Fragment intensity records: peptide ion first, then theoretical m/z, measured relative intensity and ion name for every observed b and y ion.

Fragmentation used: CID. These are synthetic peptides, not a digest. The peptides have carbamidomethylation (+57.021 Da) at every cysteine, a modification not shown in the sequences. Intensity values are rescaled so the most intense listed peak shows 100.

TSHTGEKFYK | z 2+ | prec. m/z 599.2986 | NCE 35
    189.087 [3] b2+
    307.132 [1] b6++
    310.176 [7] y2+
    326.146 [7] b3+
    371.180 [1] b7++
    386.205 [2] y6++
    427.194 [12] b4+
    436.729 [2] y7++
    444.714 [3] b8++
    457.245 [9] y3+
    484.215 [5] b5+
    505.259 [100] y8++
    526.246 [14] b9++
    548.775 [19] y9++
    585.340 [24] y4+
    613.258 [9] b6+
    714.382 [5] y5+
    741.353 [8] b7+
    771.404 [29] y6+
    872.451 [40] y7+
    888.421 [5] b8+
    1009.510 [6] y8+
    1051.484 [31] b9+
    1096.542 [1] y9+

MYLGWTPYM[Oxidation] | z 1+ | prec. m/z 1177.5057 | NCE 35
    329.117 [1] y2+
    408.195 [2] b3+
    426.169 [100] y3+
    465.217 [1] b4+
    527.217 [49] y4+
    651.296 [4] b5+
    713.296 [5] y5+
    752.344 [64] b6+
    770.318 [11] y6+
    849.396 [2] b7+
    883.402 [36] y7+
    1012.460 [19] b8+
    1046.465 [1] y8+

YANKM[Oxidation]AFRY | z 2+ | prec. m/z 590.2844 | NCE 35
    182.081 [10] y1+
    235.108 [19] b2+
    338.182 [21] y2+
    348.163 [1] b6++
    349.151 [17] b3+
    416.213 [8] y6++
    421.697 [7] b7++
    473.234 [56] y7++
    477.246 [43] b4+
    485.251 [34] y3+
    499.747 [100] b8++
    508.753 [97] y8++
    556.288 [51] y4+
    624.281 [10] b5+
    695.318 [9] b6+
    703.323 [75] y5+
    831.418 [19] y6+
    842.387 [10] b7+
    945.461 [19] y7+
    998.488 [16] b8+
    1016.498 [8] y8+

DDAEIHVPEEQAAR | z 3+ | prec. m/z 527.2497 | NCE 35
    159.100 [1] y3++
    175.119 [2] y1+
    223.130 [1] y4++
    231.061 [12] b2+
    246.156 [2] y2+
    287.651 [2] y5++
    302.098 [5] b3+
    317.193 [6] y3+
    341.146 [2] b6++
    352.172 [1] y6++
    390.680 [2] b7++
    400.698 [11] y7++
    431.141 [8] b4+
    439.206 [1] b8++
    445.252 [7] y4+
    450.233 [14] y8++
    503.727 [6] b9++
    518.762 [27] y9++
    544.225 [2] b5+
    568.249 [7] b10++
    574.294 [5] y5+
    575.304 [47] y10++
    632.278 [6] b11++
    639.826 [22] y11++
    667.797 [3] b12++
    675.344 [100] y12++
    681.284 [3] b6+
    703.315 [4] b13++
    703.337 [4] y6+
    732.857 [1] y13++
    780.352 [5] b7+
    800.390 [6] y7+
    899.458 [1] y8+
    1006.448 [1] b9+
    1135.490 [1] b10+

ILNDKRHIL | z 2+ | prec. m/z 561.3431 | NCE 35
    227.175 [9] b2+
    245.186 [2] y2+
    333.724 [4] y5++
    341.218 [3] b3+
    382.245 [13] y3+
    391.238 [3] y6++
    439.254 [28] b7++
    448.259 [37] y7++
    456.245 [17] b4+
    495.796 [100] b8++
    504.801 [70] y8++
    538.346 [23] y4+
    584.340 [2] b5+
    666.441 [30] y5+
    740.441 [5] b6+
    781.468 [6] y6+
    877.500 [8] b7+
    895.511 [17] y7+
    990.584 [1] b8+
    1008.595 [2] y8+

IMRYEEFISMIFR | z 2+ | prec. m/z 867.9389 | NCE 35
    245.132 [3] b2+
    322.187 [8] y2+
    401.233 [9] b3+
    435.271 [7] y3+
    457.252 [2] y7++
    485.229 [6] b7++
    564.296 [11] b4+
    566.312 [9] y4+
    585.287 [10] b9++
    586.294 [2] y9++
    653.344 [27] y5+
    693.339 [54] b5+
    707.349 [3] b11++
    745.877 [21] y11++
    766.428 [44] y6+
    780.883 [15] b12++
    811.397 [51] y12++
    822.381 [100] b6+
    913.496 [76] y7+
    969.450 [19] b7+
    1042.539 [56] y8+
    1082.534 [23] b8+
    1169.566 [13] b9+
    1171.582 [35] y9+
    1300.606 [29] b10+
    1334.645 [57] y10+
    1413.691 [28] b11+
    1560.759 [22] b12+

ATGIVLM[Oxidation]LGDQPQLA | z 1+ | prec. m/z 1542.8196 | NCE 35
    555.350 [2] b6+
    556.309 [2] y5+
    702.385 [6] b7+
    728.357 [2] y7+
    815.470 [11] b8+
    841.441 [13] y8+
    872.491 [5] b9+
    987.518 [18] b10+
    988.477 [11] y9+
    1101.561 [14] y10+
    1115.577 [100] b11+
    1200.629 [4] y11+
    1212.629 [3] b12+
    1313.713 [3] y12+
    1340.688 [14] b13+
    1370.735 [9] y13+
    1453.772 [82] b14+
    1471.782 [4] y14+

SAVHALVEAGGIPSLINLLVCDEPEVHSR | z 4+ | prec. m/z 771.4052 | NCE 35
    242.129 [1] y6+++
    258.145 [1] b3+
    262.151 [1] y2+
    314.164 [1] y5++
    323.486 [1] y8+++
    362.690 [1] y6++
    395.204 [1] b4+
    399.210 [1] y3+
    404.222 [1] b8++
    427.212 [1] y7++
    439.740 [1] b9++
    447.547 [1] y11+++
    466.241 [1] b5+
    468.251 [1] b10++
    496.762 [5] b11++
    523.256 [1] y13+++
    553.304 [11] b12++
    564.741 [1] y9++
    579.325 [1] b6+
    598.645 [1] y15+++
    601.830 [1] b13++
    614.275 [1] y10++
    627.321 [1] y5+
    627.656 [1] y16+++
    670.817 [1] y11++
    678.393 [1] b7+
    697.702 [1] y18+++
    701.888 [2] b15++
    716.709 [1] y19+++
    724.374 [1] y6+
    727.359 [1] y12++
    735.716 [1] y20+++
    758.430 [1] b16++
    784.380 [1] y13++
    802.409 [1] y22+++
    807.436 [1] b8+
    815.452 [1] b17++
    835.432 [1] y23+++
    840.922 [3] y14++
    853.416 [1] y7+
    878.473 [1] b9+
    896.806 [1] y25+++
    897.464 [1] y15++
    928.536 [1] b19++
    935.495 [1] b10+
    940.980 [1] y16++
    941.157 [1] b27+++
    942.492 [1] y26+++
    968.443 [1] y8+
    970.167 [1] b28+++
    975.515 [1] y27+++
    989.507 [100] y17++
    992.516 [15] b11+
    1058.085 [1] b21++
    1103.070 [2] y20++
    1105.600 [10] b12+
    1128.474 [1] y9+
    1138.589 [1] y21++
    1202.653 [1] b13+
    1203.110 [1] y22++
    1227.542 [1] y10+
    1228.646 [1] b24++
    1252.644 [1] y23++
    1289.685 [1] b14+
    1293.168 [1] b25++
    1454.747 [1] b28++

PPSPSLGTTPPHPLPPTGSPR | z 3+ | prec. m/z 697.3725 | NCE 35
    259.140 [1] y5++
    272.172 [1] y2+
    282.145 [3] b3+
    307.666 [3] y6++
    356.193 [31] y7++
    359.204 [2] y3+
    379.198 [1] b4+
    416.225 [2] y4+
    461.261 [6] y9++
    466.230 [2] b5+
    529.791 [4] y10++
    578.317 [4] y11++
    579.314 [4] b6+
    585.301 [86] b12++
    614.326 [15] y6+
    626.844 [36] y12++
    633.828 [17] b13++
    636.335 [6] b7+
    677.367 [20] y13++
    690.370 [29] b14++
    711.378 [94] y7+
    737.383 [4] b8+
    756.402 [10] y15++
    787.422 [3] b16++
    824.462 [13] y8+
    837.946 [3] b17++
    838.430 [24] b9+
    856.460 [5] y17++
    866.457 [6] b18++
    904.986 [13] y18++
    909.973 [4] b19++
    921.515 [100] y9+
    935.483 [5] b10+
    948.502 [10] y19++
    997.029 [7] y20++
    1032.536 [2] b11+
    1058.574 [5] y10+
    1155.627 [3] y11+
    1169.595 [19] b12+
    1252.680 [2] y12+
    1266.648 [1] b13+
    1353.727 [1] y13+
    1379.732 [3] b14+
    1511.797 [1] y15+

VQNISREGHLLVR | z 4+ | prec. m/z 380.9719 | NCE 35
    175.119 [1] y1+
    194.139 [1] y3++
    213.143 [1] y5+++
    228.134 [7] b2+
    232.150 [1] y6+++
    250.681 [3] y4++
    274.187 [3] y2+
    275.164 [1] y7+++
    319.211 [1] y5++
    327.198 [1] y8+++
    341.177 [3] b9+++
    342.177 [1] b3+
    347.722 [5] y6++
    349.701 [1] b6++
    356.209 [5] y9+++
    387.271 [5] y3+
    393.903 [3] y10+++
    412.243 [1] y7++
    414.222 [4] b7++
    416.567 [1] b11+++
    431.918 [100] y11+++
    442.733 [1] b8++
    449.589 [1] b12+++
    455.261 [1] b4+
    474.604 [72] y12+++
    490.293 [1] y8++
    500.355 [3] y4+
    511.262 [8] b9++
    533.809 [9] y9++
    542.293 [1] b5+
    567.804 [1] b10++
    590.352 [2] y10++
    624.346 [1] b11++
    637.414 [1] y5+
    647.373 [1] y11++
    694.436 [1] y6+
    711.402 [1] y12++
    823.478 [1] y7+
    827.437 [1] b7+
    884.458 [1] b8+